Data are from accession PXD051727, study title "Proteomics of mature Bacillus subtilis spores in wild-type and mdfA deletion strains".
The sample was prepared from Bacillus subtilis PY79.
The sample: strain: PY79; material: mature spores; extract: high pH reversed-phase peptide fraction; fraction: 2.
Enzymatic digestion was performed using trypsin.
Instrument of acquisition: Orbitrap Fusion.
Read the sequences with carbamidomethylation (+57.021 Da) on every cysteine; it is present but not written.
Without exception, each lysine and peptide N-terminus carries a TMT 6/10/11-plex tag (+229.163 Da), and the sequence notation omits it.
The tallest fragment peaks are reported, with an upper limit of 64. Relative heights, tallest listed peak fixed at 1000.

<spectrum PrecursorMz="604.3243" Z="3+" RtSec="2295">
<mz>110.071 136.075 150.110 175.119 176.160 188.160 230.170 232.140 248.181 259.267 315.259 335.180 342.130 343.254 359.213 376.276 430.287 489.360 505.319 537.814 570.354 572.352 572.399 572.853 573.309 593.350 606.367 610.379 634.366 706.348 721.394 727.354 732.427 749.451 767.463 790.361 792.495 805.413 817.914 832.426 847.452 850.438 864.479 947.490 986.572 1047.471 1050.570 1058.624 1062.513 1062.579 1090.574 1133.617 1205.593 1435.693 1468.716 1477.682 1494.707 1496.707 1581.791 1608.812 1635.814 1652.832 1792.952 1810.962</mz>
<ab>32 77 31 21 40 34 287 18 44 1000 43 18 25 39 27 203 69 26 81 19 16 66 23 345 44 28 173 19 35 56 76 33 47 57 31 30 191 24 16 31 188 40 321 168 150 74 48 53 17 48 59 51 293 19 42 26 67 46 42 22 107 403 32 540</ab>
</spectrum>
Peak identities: 1810.962 is parent, 864.479 is b5, 1205.593 is b8, 230.170 is cleaved tag, 376.276 is y1, 847.452 is b5-17, 606.367 is y3, 947.490 is y6, 505.319 is y2, 136.075 is imm. Y, 721.394 is y4, 430.287 is b2, 1090.574 is b7, 749.451 is b4, 1062.579 is a7, 732.427 is b4-17, 315.259 is a1, 1468.716 is y10, 850.438 is y5, 343.254 is b1, 832.426 is y5-18, 593.350 is b3, 342.130 is int(DPE), 1435.693 is b10, 1062.513 is y7
ID: LSYRDPEDTEK
Assignment confidence: 0.99
Modifications: only the fixed ones
Molecular formula: C73[13C]8H129N17[15N]2O27
Monoisotopic mass: 1809.9514 Da
Mass error: -0.2 ppm
Matched intensity: 47%
Bond coverage: 10 of 10
Species: Bacillus subtilis
Measured neutral mass: 1809.951 Da
Order not fixed by the main ion series: none